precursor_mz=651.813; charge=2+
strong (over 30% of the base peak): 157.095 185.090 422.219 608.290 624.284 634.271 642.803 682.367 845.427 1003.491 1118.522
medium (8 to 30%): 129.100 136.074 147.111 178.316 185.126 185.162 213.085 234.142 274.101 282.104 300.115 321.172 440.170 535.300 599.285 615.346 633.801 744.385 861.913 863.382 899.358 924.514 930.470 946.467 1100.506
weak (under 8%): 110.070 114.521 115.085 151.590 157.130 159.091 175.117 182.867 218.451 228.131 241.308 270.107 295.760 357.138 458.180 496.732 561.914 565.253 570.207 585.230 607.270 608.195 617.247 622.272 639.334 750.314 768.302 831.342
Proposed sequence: SPDGTYFITSSK
Confidence: confident, 99%
Elemental formula: C58H87N13O21
Calculated monoisotopic mass: 1301.6139 Da
Share of listed intensity explained: 67%
Backbone bonds with an ion: 11 of 11
Measured neutral mass: 1301.611 Da
Cleavage: one end was not made by the enzyme
Fragment assignments:
147.111,y1
234.142,y2
321.172,y3
422.219,y4
535.300,y5
682.367,y6
845.427,y7
946.467,y8
1003.491,y9
1118.522,y10
608.290,y11^2
185.090,b2
300.115,b3
357.138,b4
458.180,b5
768.302,b7
129.100,y1-H2O
1100.506,y10-H2O
599.285,y11-H2O^2
282.104,b3-H2O
440.170,b5-H2O
863.382,b8-H2O
157.095,a2
642.803,precursor-H2O^2
213.085,int PD
270.107,int PDG
274.101,int DGT
136.074,immonium Y

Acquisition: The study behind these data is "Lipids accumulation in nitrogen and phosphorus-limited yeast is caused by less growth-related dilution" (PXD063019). Species in the dataset: Yarrowia lipolytica and Rhodotorula toruloides. Conditions of this sample: strain: IFO0880; material: cells; method: label-free data-dependent acquisition, Orbitrap Fusion Lumos. Enzymatic digestion was performed using trypsin. For these spectra the fragmentation method was HCD.